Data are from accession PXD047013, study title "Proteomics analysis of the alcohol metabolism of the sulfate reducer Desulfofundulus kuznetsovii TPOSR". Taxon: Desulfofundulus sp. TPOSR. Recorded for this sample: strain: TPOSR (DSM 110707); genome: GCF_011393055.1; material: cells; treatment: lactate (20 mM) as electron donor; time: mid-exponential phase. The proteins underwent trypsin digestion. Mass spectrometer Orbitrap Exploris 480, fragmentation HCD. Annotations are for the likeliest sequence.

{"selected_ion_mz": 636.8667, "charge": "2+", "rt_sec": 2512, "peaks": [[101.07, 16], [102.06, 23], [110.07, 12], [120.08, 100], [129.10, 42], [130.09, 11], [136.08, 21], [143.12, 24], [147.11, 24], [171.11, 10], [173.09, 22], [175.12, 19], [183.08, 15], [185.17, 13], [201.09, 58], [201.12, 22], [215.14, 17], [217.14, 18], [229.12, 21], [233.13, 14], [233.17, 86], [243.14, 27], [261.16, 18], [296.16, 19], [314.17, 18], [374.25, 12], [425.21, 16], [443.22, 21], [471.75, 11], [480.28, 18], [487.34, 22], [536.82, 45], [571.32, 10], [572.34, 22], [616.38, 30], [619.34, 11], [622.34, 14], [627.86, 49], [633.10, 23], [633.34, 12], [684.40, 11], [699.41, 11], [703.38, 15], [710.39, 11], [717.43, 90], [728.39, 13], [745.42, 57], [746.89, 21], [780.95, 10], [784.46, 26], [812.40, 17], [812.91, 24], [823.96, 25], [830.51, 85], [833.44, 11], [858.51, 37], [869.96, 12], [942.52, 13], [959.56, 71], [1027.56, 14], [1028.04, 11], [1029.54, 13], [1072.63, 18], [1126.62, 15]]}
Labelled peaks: y1 +K = 147.11 | y4 +RLA = 487.34 | y5 +E = 616.38 | y6 +T = 717.43 | y7 +I = 830.51 | y8 +E = 959.56 | y8^2+ = 480.28 | y9 +L = 1072.63 | y9^2+ = 536.82 | y10^2+ +A = 572.34 | b2 +EA = 201.09 | b3 +L = 314.17 | b4 +E = 443.22 | b8^2+ = 471.75 | b10 +LA = 1126.62 | y1-H2O = 129.10 | y1-NH3 = 130.09 | y2-NH3 = 201.12 | y6-H2O = 699.41 | y8-NH3 = 942.52 | b2-H2O = 183.08 | b3-H2O = 296.16 | b4-H2O = 425.21 | a1 = 102.06 | a2 = 173.09 | precursor-H2O^2+ = 627.86 | int(IT) = 215.14 | int(LE) = 243.14
Peptide call: EALEITERLAK
ID confidence: confident
Modifications: none
Molecular formula: C55H97N15O19
Calculated monoisotopic mass: 1271.7085 Da
Error: +8.1 ppm
Matched intensity: 52%
Source protein: Formiminotetrahydrofolate cyclodeaminase (SAMN02745219_02209, A0A1M6I5P9)
Specificity: one end was not made by the enzyme
Order taken from the database: L9-A10